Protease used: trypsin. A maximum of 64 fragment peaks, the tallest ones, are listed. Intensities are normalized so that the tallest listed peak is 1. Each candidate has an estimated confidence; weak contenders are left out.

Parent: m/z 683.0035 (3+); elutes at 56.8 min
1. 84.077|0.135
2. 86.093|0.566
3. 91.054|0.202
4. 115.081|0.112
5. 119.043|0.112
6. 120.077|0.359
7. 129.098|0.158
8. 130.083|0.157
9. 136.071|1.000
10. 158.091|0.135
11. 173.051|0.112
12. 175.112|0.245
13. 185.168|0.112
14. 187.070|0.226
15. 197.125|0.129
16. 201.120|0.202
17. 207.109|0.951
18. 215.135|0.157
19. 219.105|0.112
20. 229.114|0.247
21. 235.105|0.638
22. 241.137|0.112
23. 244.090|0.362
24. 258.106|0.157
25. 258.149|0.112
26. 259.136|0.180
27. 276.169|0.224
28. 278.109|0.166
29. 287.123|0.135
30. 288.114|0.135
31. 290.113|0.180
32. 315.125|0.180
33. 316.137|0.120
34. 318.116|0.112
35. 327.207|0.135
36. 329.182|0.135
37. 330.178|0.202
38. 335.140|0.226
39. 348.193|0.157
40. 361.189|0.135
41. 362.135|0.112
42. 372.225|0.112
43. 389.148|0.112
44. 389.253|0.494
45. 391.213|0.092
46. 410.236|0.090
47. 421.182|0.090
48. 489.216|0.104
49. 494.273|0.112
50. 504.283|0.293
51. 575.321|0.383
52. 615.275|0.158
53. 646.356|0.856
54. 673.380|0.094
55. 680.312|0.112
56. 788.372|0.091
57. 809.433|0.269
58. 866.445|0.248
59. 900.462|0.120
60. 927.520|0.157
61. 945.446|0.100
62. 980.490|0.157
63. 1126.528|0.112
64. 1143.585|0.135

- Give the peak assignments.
  y1-NH3 = 158.091, internal DA = 187.070, internal DAG = 244.090, internal GAE = 258.106, y2 = 276.169, b3-H2O = 330.178, internal YNG = 335.140, b3 = 348.193, y3-NH3 = 372.225, y3 = 389.253, internal GAEY = 421.182, y4 = 504.283, y5 = 575.321, y6 = 646.356, y7 = 809.433, y8 = 866.445, y9 = 980.490, y10-NH3 = 1126.528

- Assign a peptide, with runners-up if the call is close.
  {"SFLLDAGAEYNGYAADLTR": 0.98}